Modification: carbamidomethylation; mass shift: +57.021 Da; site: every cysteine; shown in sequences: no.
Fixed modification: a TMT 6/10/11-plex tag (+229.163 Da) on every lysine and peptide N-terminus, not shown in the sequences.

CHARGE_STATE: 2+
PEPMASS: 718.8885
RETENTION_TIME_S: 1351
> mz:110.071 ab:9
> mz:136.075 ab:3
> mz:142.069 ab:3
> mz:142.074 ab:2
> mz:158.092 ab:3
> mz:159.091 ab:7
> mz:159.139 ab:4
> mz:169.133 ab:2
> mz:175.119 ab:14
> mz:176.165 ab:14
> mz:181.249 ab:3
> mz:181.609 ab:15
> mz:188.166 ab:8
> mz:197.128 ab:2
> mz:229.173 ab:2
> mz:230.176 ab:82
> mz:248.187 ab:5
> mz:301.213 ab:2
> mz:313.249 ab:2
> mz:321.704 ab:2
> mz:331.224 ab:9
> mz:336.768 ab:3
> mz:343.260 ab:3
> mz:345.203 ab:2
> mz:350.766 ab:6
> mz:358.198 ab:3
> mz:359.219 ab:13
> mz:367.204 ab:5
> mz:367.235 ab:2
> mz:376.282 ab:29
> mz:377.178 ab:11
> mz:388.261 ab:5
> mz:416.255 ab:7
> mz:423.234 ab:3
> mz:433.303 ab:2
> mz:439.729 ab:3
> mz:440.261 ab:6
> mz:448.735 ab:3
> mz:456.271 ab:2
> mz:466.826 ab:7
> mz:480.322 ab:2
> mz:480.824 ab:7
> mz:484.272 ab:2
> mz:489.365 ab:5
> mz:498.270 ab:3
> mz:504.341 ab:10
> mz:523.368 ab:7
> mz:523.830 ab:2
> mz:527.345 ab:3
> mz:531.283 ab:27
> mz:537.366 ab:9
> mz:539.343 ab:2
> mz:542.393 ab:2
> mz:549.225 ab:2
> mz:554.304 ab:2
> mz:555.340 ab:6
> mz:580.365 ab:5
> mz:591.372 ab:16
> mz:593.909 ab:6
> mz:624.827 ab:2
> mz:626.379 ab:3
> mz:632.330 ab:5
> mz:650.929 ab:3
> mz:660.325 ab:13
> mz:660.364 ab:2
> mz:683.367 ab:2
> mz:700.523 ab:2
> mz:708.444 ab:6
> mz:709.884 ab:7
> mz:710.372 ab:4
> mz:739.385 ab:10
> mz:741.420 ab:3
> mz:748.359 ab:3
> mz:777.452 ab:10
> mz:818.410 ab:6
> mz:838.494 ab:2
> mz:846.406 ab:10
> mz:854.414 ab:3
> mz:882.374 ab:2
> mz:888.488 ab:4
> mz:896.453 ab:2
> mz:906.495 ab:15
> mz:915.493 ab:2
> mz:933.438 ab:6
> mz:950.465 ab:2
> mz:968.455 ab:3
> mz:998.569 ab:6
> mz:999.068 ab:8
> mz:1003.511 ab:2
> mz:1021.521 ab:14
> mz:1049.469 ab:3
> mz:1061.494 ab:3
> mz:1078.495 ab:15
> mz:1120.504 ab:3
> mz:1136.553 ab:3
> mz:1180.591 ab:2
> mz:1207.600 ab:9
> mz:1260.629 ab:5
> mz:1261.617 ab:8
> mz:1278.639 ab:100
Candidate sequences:
* WDEWSQK, almost certain, 99%
Modifications: only the fixed ones
Elemental formula: C61[13C]8H99N13[15N]2O18
Theoretical neutral mass: 1435.7502 Da
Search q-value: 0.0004
From protein: L-threonine 3-dehydrogenase (tdh, Q8XEJ1)
Organism: Escherichia coli
Measured neutral mass: 1435.762 Da
Cleavage: one end was not made by the enzyme
Residues whose order the peaks leave open: none
Ion assignments: imm(W) (159.09), y1 (376.28), a1 (388.26), b1 (416.26), y2 (504.34), b2 (531.28), y3 (591.37), a3 (632.33), b3 (660.33), parent-18^2+ (709.88), parent-17^2+ (710.37), y4 (777.45), a4 (818.41), b4 (846.41), y5-18 (888.49), y5 (906.50), b5 (933.44), y6-18 (1003.51), y6 (1021.52), b6 (1061.49)

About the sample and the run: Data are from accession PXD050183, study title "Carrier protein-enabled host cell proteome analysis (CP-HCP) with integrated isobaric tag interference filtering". The sample analysed here came from Escherichia coli. Recorded for this sample: strain: DH5-alpha; material: cell lysate digest; medium: LB broth. Digest: trypsin. Run on Orbitrap Fusion, fragmented with HCD.